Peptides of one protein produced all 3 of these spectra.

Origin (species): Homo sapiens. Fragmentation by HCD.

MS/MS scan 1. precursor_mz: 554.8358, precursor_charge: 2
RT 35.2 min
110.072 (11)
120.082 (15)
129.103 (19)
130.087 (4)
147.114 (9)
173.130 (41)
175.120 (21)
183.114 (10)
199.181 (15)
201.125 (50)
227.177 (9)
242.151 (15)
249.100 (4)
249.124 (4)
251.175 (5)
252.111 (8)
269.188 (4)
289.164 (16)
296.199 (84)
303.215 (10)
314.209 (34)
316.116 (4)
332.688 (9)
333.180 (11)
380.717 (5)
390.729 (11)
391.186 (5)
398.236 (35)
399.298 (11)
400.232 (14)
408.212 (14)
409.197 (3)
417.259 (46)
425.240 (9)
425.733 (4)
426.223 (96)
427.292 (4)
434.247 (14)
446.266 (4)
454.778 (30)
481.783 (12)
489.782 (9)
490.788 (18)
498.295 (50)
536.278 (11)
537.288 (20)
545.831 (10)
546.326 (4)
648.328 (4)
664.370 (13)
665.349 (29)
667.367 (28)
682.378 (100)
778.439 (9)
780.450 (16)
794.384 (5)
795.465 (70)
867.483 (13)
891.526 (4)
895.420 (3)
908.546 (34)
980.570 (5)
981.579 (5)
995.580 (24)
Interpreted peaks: 147.114 [y1] | 303.215 [y2] | 417.259 [y3] | 682.378 [y5] | 795.465 [y6] | 398.236 [y6²⁺] | 908.546 [y7] | 454.778 [y7²⁺] | 995.580 [y8] | 498.295 [y8²⁺] | 201.125 [b2] | 314.209 [b3] | 427.292 [b4] | 481.783 [b8²⁺] | 129.103 [y1-H2O] | 130.087 [y1-NH3] | 400.232 [y3-NH3] | 537.288 [y4-NH3] | 665.349 [y5-NH3] | 333.180 [y5-NH3²⁺] | 778.439 [y6-NH3] | 891.526 [y7-NH3] | 446.266 [y7-NH3²⁺] | 489.782 [y8-NH3²⁺] | 183.114 [b2-H2O] | 296.199 [b3-H2O] | 173.130 [a2] | 399.298 [a4] | 545.831 [p-H2O²⁺] | 546.326 [p-NH3²⁺] | 199.181 [int LL-CO] | 227.177 [int LL] | 242.151 [int LQ] | 252.111 [int HN] | 408.212 [int HNR] | 110.072 [H immonium]
Proposed sequence: ISLLQHNRK
Confidence in the match: 99%

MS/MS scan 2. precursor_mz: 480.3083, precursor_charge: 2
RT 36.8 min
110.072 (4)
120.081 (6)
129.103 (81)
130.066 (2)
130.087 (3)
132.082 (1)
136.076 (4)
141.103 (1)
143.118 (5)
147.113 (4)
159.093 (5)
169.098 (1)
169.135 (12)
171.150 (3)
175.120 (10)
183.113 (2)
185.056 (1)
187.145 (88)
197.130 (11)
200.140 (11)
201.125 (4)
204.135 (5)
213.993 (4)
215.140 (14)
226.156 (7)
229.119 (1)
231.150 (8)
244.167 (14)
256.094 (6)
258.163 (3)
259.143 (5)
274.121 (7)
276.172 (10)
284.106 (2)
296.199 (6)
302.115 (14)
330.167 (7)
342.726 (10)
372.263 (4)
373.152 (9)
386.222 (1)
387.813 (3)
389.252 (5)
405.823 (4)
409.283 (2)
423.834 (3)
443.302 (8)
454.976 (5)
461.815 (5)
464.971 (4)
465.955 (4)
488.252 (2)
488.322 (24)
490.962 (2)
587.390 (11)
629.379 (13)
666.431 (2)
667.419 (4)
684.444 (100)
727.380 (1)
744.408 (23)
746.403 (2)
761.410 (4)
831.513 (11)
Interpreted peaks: 175.120 [y1] | 389.252 [y3] | 488.322 [y4] | 587.390 [y5] | 831.513 [y7] | 276.172 [b2] | 684.444 [b6] | 342.726 [b6²⁺] | 258.163 [b2-H2O] | 259.143 [b2-NH3] | 666.431 [b6-H2O] | 667.419 [b6-NH3] | 296.199 [int PVV] | 409.283 [int PVVI] | 120.081 [F immonium]
Proposed sequence: KFPVVITR
Confidence in the match: 99%

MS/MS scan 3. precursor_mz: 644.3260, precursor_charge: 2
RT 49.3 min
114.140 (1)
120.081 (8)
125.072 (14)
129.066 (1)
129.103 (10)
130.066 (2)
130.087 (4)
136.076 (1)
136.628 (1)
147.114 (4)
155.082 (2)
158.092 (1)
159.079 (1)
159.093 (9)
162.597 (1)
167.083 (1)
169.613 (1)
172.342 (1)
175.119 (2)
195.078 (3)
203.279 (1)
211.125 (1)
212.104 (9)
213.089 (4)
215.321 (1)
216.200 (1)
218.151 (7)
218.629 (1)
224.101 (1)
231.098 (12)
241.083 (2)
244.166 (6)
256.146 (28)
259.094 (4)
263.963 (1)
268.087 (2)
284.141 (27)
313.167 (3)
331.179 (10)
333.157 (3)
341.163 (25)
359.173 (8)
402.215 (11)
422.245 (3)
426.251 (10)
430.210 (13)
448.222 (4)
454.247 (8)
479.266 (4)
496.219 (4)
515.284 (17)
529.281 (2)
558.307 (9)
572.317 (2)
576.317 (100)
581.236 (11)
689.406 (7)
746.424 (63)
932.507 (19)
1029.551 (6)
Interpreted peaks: 147.114 [y1] | 218.151 [y2] | 422.245 [y4] | 479.266 [y5] | 576.317 [y6] | 689.406 [y7] | 746.424 [y8] | 932.507 [y9] | 1029.551 [y10] | 515.284 [y10²⁺] | 259.094 [b2] | 129.103 [y1-H2O] | 130.087 [y1-NH3] | 241.083 [b2-H2O] | 581.236 [b5-H2O] | 231.098 [a2] | 155.082 [int PG] | 212.104 [int PGG] | 256.146 [int PW-CO] | 284.141 [int PW] | 333.157 [int GGFA] | 341.163 [int PWG] | 359.173 [int PGGF] | 430.210 [int PGGFA] | 454.247 [int PWGL] | 120.081 [F immonium] | 159.093 [W immonium]
Proposed sequence: EEPWGLPGGFAK
Confidence in the match: 99%

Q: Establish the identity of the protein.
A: dTDP-D-glucose 4,6-dehydratase (TGDS, O95455).

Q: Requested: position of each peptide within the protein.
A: EEPWGLPGGFAK (7-18), KFPVVITR (185-192), ISLLQHNRK (211-219).

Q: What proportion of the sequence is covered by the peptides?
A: Sequence coverage: 29/350 residues, 8%.